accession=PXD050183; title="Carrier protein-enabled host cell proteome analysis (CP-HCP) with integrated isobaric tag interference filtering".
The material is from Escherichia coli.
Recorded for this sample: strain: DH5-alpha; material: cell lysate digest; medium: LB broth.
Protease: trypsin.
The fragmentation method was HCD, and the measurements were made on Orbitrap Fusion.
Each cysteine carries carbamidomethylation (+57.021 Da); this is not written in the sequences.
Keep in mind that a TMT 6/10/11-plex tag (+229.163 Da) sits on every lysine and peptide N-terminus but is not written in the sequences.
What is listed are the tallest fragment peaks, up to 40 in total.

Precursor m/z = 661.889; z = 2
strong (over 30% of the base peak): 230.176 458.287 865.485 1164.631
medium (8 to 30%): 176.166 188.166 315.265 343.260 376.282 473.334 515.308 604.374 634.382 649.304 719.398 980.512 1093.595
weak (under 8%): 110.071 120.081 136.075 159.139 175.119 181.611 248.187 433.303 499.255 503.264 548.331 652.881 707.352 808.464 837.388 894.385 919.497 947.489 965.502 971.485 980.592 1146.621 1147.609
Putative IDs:
- IDGFGPMK - 98%
Modifications: only the fixed ones
Molecular formula: C55[13C]8H101N11[15N]2O15S
Theoretical neutral mass: 1321.7470 Da
Intensity explained: 40%
Source protein: Protein YjdM (yjdM, P0AFJ3)
Protein positions: 95-102
Species: Escherichia coli
Neutral mass: 1321.763 Da
Residues the ladder does not order: F4-G5, P6-M7
Ion assignments:
- imm. F, 120.081
- a1, 315.265
- b1, 343.260
- y1, 376.282
- b2, 458.287
- b3, 515.308
- y3, 604.374
- precursor-H2O++, 652.881
- b5, 719.398
- y5, 808.464
- y6, 865.485
- a7, 919.497
- b7, 947.489
- y7, 980.512